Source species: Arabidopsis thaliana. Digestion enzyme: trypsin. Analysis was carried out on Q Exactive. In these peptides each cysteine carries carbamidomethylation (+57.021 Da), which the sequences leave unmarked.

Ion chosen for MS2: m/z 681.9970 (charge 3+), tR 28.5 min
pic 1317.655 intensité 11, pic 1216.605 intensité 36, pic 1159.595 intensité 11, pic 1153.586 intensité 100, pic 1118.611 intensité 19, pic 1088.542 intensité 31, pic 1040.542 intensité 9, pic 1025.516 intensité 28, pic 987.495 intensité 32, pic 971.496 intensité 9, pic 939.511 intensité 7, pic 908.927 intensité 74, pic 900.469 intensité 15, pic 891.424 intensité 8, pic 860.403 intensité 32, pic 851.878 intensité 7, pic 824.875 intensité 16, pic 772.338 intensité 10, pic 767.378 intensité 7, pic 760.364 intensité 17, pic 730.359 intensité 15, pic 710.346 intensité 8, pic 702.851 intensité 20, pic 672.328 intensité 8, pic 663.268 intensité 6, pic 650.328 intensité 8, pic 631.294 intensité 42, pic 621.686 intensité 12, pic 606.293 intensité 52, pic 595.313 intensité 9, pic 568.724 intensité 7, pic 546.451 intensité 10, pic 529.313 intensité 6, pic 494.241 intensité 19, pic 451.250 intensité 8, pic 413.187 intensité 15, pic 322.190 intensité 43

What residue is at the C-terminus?
The residue is arginine (R).

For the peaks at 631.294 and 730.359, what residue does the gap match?
gap=99.065; residue=valine (V); residue mass=99.068

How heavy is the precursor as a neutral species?
From (m/z − 1.00728) × 3 we get 2042.969 Da.

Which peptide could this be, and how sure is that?
NIPAEDSTGATSGLVHGDFR
How sure: 99%

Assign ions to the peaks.
322.190 y2; 494.241 y4; 631.294 y5; 650.328 y13-H2O(2+); 702.851 y14(2+); 730.359 y6; 760.364 y15(2+); 767.378 b16-NH3(2+); 824.875 y16(2+); 851.878 y17-NH3(2+); 860.403 y17(2+); 900.469 y8; 908.927 y18(2+); 987.495 y9; 1088.542 y10; 1159.595 y11; 1216.605 y12; 1317.655 y13

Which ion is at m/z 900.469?
The peak at m/z 900.469 is y8: the last 8 residues (GLVHGDFR), charge 1+.

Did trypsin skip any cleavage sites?
Missed cleavages: none.